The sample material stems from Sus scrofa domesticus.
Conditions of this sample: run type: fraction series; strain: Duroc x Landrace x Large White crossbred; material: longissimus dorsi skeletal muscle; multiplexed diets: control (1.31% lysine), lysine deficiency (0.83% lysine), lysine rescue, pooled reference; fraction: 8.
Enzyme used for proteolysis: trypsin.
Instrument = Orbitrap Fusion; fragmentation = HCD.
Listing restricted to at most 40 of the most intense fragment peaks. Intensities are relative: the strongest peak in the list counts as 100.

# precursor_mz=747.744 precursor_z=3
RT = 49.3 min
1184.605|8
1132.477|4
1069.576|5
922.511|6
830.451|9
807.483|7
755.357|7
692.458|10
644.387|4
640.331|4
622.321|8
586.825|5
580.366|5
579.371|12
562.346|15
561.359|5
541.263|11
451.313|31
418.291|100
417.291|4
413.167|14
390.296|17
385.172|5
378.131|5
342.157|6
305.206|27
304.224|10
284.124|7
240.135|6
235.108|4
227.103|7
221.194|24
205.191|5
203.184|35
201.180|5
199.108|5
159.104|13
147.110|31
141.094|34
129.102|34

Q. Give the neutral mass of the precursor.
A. The neutral mass is 2240.210 Da, from (m/z − 1.00728) × 3.

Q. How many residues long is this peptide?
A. Residues: 14.

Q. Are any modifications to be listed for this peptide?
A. Yep: an iTRAQ 8-plex tag on K6 and an iTRAQ 8-plex tag on K14.

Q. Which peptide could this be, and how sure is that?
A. IPEGEK(itraq8)VDFDDIQK(itraq8)
Certainty: 0.99

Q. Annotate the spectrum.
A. 451.31 y1 | 561.36 y2-H2O | 562.35 y2-NH3 | 579.37 y2 | 586.83 b8^2+ | 692.46 y3 | 807.48 y4 | 922.51 y5 | 1069.58 y6 | 1184.61 y7

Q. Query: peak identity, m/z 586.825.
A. Ion b8^2+ is the peak at m/z 586.825: the first 8 residues (IPEGEKVD), charge 2+.

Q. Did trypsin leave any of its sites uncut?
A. The peptide has 1, after K6.

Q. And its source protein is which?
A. Troponin T, fast skeletal muscle (TNNT3, Q75NG9), residues 61 to 74.